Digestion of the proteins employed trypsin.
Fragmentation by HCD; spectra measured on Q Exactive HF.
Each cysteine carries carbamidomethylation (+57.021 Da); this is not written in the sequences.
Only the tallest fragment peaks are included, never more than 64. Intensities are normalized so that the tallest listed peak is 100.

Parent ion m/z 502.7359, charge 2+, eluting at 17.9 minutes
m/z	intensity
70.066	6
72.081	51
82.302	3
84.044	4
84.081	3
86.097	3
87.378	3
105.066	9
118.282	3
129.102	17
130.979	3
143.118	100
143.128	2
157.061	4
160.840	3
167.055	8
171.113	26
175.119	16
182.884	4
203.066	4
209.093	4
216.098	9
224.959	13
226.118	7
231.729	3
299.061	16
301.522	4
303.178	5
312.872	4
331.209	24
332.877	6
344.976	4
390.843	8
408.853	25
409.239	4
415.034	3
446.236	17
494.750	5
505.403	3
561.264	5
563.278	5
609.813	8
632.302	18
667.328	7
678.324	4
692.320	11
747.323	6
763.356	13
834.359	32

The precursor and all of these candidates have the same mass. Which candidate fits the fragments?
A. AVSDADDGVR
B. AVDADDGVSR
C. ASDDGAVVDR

Option: A; peptide: AVSDADDGVR.

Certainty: almost certain
Fragment annotation:
mz,ion
175.119,y1+
331.209,y3+
446.236,y4+
561.264,y5+
632.302,y6+
747.323,y7+
834.359,y8+
171.113,b2+
143.118,a2+
203.066,int SD
72.081,immonium V